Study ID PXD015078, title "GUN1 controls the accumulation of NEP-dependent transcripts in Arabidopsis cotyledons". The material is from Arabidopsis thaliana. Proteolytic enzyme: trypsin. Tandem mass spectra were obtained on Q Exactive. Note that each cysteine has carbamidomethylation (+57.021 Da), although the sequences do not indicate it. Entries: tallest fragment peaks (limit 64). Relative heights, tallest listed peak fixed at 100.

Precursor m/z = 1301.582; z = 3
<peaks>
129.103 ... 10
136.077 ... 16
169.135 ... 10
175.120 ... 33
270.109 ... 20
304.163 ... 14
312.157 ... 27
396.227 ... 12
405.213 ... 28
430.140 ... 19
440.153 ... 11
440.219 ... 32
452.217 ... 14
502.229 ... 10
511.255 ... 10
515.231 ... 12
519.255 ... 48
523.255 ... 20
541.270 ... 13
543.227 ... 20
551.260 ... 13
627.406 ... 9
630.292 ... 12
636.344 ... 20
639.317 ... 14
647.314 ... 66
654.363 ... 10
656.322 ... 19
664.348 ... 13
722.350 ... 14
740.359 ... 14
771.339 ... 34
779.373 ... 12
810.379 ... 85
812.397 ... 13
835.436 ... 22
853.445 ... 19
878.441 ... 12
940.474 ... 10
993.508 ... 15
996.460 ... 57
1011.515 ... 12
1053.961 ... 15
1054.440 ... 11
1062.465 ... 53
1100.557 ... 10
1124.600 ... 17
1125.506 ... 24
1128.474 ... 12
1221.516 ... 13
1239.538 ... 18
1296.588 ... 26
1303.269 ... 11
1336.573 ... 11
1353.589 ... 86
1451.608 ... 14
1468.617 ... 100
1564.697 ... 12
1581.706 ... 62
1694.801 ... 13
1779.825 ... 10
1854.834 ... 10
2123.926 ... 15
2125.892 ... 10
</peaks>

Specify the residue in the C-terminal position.
Residue: arginine (R).

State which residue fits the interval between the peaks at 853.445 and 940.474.
A residue mass of 87.032, that of serine (S), matches the observed gap of 87.029.

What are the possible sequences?
1) AGAPVDQTISALSEYM[+15.9949]EPGDCIIDGGNEWYQNTER - 99%

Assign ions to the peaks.
136.077: imm Y
175.120: y1
270.109: internal PGD
304.163: y2
312.157: internal PVD
396.227: b5
405.213: y3
430.140: internal PGDC
440.153: internal EYM[+15.9949]
440.219: internal PVDQ
502.229: y4-NH3
511.255: b6
519.255: y4
543.227: internal PGDCI
630.292: y5-NH3
639.317: b7
647.314: y5
722.350: b8-H2O
740.359: b8
810.379: y6
835.436: b9-H2O
853.445: b9
940.474: b10
993.508: b11-H2O
996.460: y7
1011.515: b11
1053.961: y18-NH3(2+)
1062.465: y18(2+)
1124.600: b12
1125.506: y8
1239.538: y9
1336.573: y11-NH3
1353.589: y11
1468.617: y12
1581.706: y13
1694.801: y14
1779.825: b17
1854.834: y15
2123.926: y18

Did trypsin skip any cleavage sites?
No missed cleavages.

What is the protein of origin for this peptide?
6-phosphogluconate dehydrogenase, decarboxylating 3, chloroplastic (PGD3, Q9FFR3), residues 82 to 116 (shared; other genes: 1).

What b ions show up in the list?
b5, b6, b7, b8, b9, b10, b11, b12 and b17.